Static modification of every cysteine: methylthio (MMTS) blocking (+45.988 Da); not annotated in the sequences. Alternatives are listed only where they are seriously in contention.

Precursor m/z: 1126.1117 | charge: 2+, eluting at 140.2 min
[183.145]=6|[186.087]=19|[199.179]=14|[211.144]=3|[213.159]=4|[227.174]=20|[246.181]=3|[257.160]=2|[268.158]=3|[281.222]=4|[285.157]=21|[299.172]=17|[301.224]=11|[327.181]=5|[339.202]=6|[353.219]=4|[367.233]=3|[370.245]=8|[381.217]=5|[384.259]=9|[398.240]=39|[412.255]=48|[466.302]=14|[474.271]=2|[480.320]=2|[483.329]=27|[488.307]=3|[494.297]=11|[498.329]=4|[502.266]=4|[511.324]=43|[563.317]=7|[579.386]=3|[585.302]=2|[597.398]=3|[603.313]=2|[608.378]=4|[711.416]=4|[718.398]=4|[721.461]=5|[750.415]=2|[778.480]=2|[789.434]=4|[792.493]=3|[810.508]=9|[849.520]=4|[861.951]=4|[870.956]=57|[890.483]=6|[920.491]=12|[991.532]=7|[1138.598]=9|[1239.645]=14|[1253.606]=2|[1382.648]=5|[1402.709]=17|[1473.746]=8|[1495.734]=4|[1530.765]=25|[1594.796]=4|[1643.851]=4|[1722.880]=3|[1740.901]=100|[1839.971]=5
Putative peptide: LIGQVPIGAYTFTTATQ(+0.98)EIVK [very likely, 95%]
Modified residues: deamidation on Q17
Chemical formula: C104H167N23O32
Mass error: -2.6 ppm
Intensity explained: 83%
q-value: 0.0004
From protein: Venom allergen/ancylostoma secreted protein-like 1 isoform 2 (G4XWW4)
Residues: 357-377
Protein's organism: Heligmosomoides polygyrus
Order not shown by the fragments: G3-Q4, T16-Q17, E18-I19, V20-K21
Fragment assignments:
[183.145]=6 <?>|[186.087]=19 <int(GQ)>|[199.179]=14 <a2>|[211.144]=3 <int(PI)>|[213.159]=4 <int(IV)>|[227.174]=20 <b2>|[246.181]=3 <y2>|[257.160]=2 <?>|[268.158]=3 <?>|[281.222]=4 <?>|[285.157]=21 <int(GQV)>|[299.172]=17 <int(IGQ)>|[301.224]=11 <?>|[327.181]=5 <?>|[339.202]=6 <int(PIGA)>|[353.219]=4 <?>|[367.233]=3 <int(VPIG)>|[370.245]=8 <?>|[381.217]=5 <?>|[384.259]=9 <a4>|[398.240]=39 <int(IGQV)>|[412.255]=48 <b4>|[466.302]=14 <?>|[474.271]=2 <?>|[480.320]=2 <?>|[483.329]=27 <a5>|[488.307]=3 <y4>|[494.297]=11 <b5-NH3>|[498.329]=4 <?>|[502.266]=4 <int(PIGAY)>|[511.324]=43 <b5>|[563.317]=7 <?>|[579.386]=3 <?>|[585.302]=2 <?>|[597.398]=3 <?>|[603.313]=2 <int(PIGAYT)>|[608.378]=4 <b6>|[711.416]=4 <?>|[718.398]=4 <y6>|[721.461]=5 <b7>|[750.415]=2 <?>|[778.480]=2 <b8>|[789.434]=4 <y7>|[792.493]=3 <?>|[810.508]=9 <?>|[849.520]=4 <b9>|[861.951]=4 <y16-H2O^2>|[870.956]=57 <y16^2>|[890.483]=6 <y8>|[920.491]=12 <y17^2>|[991.532]=7 <y9>|[1138.598]=9 <y10>|[1239.645]=14 <y11>|[1253.606]=2 <?>|[1382.648]=5 <?>|[1402.709]=17 <y12>|[1473.746]=8 <y13>|[1495.734]=4 <?>|[1530.765]=25 <y14>|[1594.796]=4 <?>|[1643.851]=4 <y15>|[1722.880]=3 <y16-H2O>|[1740.901]=100 <y16>|[1839.971]=5 <y17>

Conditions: Taxonomy: Heligmosomoides polygyrus bakeri. Sample conditions: material: excretory-secretory products; time: L4 stage (6 days post infection). Protease used: trypsin. The mass spectrometer was LTQ Orbitrap Elite.